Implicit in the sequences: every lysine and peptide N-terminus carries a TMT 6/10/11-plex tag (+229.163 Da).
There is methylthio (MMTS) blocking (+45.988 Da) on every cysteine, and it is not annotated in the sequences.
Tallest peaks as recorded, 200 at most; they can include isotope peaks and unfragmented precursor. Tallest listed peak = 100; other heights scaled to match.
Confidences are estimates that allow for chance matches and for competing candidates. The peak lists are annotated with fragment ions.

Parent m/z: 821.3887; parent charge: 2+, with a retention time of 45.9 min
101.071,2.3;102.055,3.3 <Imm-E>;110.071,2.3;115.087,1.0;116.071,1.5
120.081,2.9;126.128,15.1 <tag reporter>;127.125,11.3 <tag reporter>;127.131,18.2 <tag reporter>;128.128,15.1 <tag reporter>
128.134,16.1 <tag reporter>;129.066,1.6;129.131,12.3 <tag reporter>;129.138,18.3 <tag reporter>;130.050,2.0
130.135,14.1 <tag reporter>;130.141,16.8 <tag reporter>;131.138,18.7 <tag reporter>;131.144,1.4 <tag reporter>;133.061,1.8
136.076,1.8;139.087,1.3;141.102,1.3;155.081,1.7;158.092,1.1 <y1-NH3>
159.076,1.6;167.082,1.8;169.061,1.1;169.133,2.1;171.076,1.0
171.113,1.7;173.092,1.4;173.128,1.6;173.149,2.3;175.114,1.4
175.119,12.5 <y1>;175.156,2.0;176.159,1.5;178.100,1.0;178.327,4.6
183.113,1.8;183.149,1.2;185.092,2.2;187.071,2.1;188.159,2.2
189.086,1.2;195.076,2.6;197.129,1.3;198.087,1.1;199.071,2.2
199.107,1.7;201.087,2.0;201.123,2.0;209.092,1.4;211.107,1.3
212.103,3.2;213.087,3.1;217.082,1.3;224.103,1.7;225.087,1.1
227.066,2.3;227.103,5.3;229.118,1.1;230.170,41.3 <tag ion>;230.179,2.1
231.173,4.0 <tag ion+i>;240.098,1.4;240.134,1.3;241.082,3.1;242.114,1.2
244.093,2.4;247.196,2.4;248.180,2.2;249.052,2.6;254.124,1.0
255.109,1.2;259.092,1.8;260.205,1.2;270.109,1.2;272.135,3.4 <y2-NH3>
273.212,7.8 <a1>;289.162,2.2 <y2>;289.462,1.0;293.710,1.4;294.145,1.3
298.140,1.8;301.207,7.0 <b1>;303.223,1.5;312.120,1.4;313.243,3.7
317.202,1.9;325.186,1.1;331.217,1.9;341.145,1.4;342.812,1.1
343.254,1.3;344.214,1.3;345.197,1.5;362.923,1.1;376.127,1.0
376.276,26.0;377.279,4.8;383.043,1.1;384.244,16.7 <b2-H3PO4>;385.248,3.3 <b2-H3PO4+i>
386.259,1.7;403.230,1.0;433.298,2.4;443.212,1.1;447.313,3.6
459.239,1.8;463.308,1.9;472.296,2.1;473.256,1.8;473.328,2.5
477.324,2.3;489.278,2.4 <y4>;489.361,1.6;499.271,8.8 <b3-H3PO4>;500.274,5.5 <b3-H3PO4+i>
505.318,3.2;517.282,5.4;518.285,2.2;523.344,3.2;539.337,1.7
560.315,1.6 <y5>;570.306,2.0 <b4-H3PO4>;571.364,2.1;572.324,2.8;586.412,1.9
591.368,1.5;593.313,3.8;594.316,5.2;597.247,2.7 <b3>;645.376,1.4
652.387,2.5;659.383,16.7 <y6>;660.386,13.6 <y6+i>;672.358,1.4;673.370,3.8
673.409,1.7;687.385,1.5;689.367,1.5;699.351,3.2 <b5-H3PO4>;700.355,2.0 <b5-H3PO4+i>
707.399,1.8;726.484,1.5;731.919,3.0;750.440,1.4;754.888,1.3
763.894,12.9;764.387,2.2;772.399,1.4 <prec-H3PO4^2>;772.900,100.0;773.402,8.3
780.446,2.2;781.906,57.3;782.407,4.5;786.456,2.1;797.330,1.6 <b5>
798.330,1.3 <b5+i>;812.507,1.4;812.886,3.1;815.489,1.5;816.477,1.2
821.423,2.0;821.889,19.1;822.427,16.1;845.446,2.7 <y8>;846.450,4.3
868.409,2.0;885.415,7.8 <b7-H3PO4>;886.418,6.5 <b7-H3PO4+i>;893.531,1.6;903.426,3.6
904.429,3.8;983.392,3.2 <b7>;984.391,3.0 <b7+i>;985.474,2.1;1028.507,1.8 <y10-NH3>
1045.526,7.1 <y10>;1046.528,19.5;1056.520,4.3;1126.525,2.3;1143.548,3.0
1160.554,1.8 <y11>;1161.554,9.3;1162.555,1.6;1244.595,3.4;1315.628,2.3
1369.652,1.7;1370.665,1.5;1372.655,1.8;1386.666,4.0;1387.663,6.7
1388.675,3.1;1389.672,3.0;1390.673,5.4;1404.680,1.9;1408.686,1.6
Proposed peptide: AT(+79.97)DAEADVASLNR
Chance of being right: 99%
Runners-up: none close
Modifications: phosphorylation on T2 | Elemental formula: C61[13C]4H110N18[15N]O28P | Theoretical neutral mass: 1640.7610 Da | Mass error: +1.1 ppm | Bond coverage: 9 of 12 | Observed mass: 1640.763 Da | Stretches of unproven order: A4-E5, A6-D7, S10-L11

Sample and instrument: The specimen is from Mus musculus. Experimental condition: strain: C57BL/6J; material: quadriceps muscle; extract: TiO2 phosphopeptide enrichment (acetyl-lysine flow-through); sex: male; mixed groups: young, aged, aged + Corylin, pooled reference. Cleavage enzyme: trypsin. For these measurements the instrument was Orbitrap Fusion Lumos.